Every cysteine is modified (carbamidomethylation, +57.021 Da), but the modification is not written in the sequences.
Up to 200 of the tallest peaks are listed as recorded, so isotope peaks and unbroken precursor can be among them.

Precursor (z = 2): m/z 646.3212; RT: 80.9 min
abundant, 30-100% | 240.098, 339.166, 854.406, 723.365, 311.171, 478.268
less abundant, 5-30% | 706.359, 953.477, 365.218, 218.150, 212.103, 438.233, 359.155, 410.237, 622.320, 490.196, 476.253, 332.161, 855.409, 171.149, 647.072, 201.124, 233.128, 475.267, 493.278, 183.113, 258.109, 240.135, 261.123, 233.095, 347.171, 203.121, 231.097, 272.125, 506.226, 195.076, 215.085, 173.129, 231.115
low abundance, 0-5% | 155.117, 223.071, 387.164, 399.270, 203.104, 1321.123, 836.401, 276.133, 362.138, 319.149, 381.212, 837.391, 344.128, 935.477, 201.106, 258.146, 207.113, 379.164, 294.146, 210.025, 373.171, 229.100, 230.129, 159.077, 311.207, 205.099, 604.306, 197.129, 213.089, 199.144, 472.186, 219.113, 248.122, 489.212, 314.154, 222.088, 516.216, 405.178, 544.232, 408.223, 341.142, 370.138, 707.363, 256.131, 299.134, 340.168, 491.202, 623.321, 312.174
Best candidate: (-17.03)-QQVVMTEQFAK (99%)
Elemental formula: C57H90N14O18S; Measured neutral mass: 1290.628 Da; Order taken from the database: Q1-Q2, A10-K11
Fragment assignments:
b2	240.098
b3	339.166
y7	854.406
y6	723.365
a3	311.171
y8	953.477
y3	365.218
y2	218.150
a2	212.103
b4	438.233
int TEQ	359.155
a4	410.237
y5	622.320
int MTEQ	490.196
y4-NH3	476.253
int VMT	332.161
y7 M+1	855.409
int VV-CO	171.149
y2-NH3	201.124
y4-H2O	475.267
y4	493.278
int EQ	258.109
int MT	233.095
int QFA	347.171
int VM-CO	203.121
int TE	231.097
int TEQF	506.226
int MT-H2O	215.085
int VM	231.115
b2-NH3	223.071
int EQF-H2O	387.164
int TE-CO	203.104
y7-H2O	836.401
int QF	276.133
int MTE	362.138
int MTE-H2O	344.128
int MT-CO	205.099
y5-H2O	604.306
int TE-H2O	213.089
int VV	199.144
int FA	219.113
int VMT-H2O	314.154
b2-H2O	222.088
int EQF	405.178
b3 M+1	340.168
int MTEQ M+1	491.202
y5 M+1	623.321
a3 M+1	312.174

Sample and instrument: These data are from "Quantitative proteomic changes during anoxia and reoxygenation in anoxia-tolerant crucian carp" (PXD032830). Sample details: organism: Carassius carassius. The peptides result from digestion with trypsin. Instrument for these spectra: Q Exactive.